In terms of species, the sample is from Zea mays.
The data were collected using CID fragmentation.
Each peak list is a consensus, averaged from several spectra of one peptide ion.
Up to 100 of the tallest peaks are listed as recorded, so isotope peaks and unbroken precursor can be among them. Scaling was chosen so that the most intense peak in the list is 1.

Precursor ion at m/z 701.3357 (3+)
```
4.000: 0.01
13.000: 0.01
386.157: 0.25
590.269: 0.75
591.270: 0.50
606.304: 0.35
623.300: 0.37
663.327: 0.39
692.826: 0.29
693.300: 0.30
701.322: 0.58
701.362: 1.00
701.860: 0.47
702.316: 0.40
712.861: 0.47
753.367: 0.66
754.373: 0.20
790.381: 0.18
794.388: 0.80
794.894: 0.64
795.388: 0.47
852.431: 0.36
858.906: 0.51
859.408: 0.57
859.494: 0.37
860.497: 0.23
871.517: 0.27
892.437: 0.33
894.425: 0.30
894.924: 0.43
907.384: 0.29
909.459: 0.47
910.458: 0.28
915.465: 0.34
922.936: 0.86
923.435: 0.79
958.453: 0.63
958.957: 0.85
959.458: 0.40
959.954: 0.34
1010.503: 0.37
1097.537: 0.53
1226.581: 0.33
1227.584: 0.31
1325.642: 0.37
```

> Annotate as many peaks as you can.
606.304 y5, 753.367 y6 +F, 852.431 y7 +V, 909.459 y8 +G, 1010.503 y9 +T, 1097.537 y10 +S, 1226.581 y11 +E, 1325.642 y12 +V, 663.327 y12^2, 712.861 y13^2 +V, 794.388 y14^2 +Y, 858.906 y15^2 +E, 894.425 y16^2 +A, 922.936 y17^2 +G, 958.453 y18^2 +A, 386.157 b5, 892.437 y8-NH3, 701.322 p^3, 754.373 y6 iso1, 794.894 y14^2 iso1, 795.388 y14^2 iso2, 859.408 y15^2 iso1, 894.924 y16^2 iso1, 910.458 y8 iso1, 923.435 y17^2 iso1, 958.957 y18^2 iso1, 959.458 y18^2 iso2, 959.954 y18^2 iso3, 1227.584 y11 iso1

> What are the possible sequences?
GEAGAEYVVESTGVFTDKDK, 0.99

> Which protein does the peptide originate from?
Glyceraldehyde-3-phosphate dehydrogenase 1, cytosolic (GAPC1, P08735), residues 90 to 109 (other genes whose proteins hold it: 1).

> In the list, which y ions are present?
y5, y6, y7, y8, y9, y10, y11, y12, y13, y14, y15, y16, y17 and y18.